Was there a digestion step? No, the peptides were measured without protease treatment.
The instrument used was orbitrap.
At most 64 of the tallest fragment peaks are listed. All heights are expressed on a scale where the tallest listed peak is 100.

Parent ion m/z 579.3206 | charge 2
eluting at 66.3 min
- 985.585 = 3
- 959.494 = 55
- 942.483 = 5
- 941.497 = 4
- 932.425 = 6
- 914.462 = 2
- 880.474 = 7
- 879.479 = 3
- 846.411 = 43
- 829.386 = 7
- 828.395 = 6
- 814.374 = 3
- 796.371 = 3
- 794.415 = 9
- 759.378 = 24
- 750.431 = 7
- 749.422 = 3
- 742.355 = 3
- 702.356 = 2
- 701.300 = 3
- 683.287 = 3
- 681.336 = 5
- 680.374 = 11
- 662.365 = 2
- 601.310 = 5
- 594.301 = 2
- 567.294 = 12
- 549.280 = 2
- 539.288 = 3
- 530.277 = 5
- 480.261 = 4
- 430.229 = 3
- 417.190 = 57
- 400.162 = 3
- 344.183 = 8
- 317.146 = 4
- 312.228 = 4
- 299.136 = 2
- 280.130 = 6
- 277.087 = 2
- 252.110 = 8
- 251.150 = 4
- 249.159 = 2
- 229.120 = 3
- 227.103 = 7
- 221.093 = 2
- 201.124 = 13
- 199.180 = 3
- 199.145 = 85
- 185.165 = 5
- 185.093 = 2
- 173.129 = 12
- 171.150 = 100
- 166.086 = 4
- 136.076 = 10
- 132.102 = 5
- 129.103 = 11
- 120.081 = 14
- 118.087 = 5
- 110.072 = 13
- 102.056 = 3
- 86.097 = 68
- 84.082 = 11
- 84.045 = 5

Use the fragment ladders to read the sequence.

Taking the precursor at m/z 579.3206 with its charge of 2+, we get a neutral mass of 1156.627 Da.

Here is the y series, read from the C-terminus and starting from water plus a proton (19.018):
y1 166.086: +147.068 = F
y2 280.130: +114.044 = N
y3 417.190: +137.060 = H
y4 530.277: +113.087 = L/I
y5 601.310: +71.033 = A
y6 702.356: +101.046 = T
y7 759.378: +57.022 = G
y8 846.411: +87.033 = S
y9 959.494: +113.083 = L/I
Last y -> MH+ (whole peptide): 198.14 = perhaps V + V

b series, N-terminal residue first, counted from a proton (1.007):
b2 199.145: +198.138 = perhaps V + V
b3 312.228: +113.083 = L/I

So far the sequence reads (198.138 Da)LSGTALHNF, with masses in place of the unread parts. L stands for leucine or isoleucine, which have the same mass.

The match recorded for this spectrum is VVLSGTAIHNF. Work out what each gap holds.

VV weighs 198.137, for the gap of 198.138.
The whole peptide comes to 1156.624 Da, against 1156.627 measured.

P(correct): 99%
Fragment matches: imm(L/I) 86.097 | imm(H) 110.072 | imm(F) 120.081 | y1 166.086 | a2 171.150 | int LS-CO 173.129 | b2 199.145 | int LS 201.124 | int IH 251.150 | int HN 252.110 | y2 280.130 | b3 312.228 | int SGTA 317.146 | y3-NH3 400.162 | y3 417.190 | y4 530.277 | y5 601.310 | y6 702.356 | y7-NH3 742.355 | y7 759.378 | y8-H2O 828.395 | y8-NH3 829.386 | y8 846.411 | y9 959.494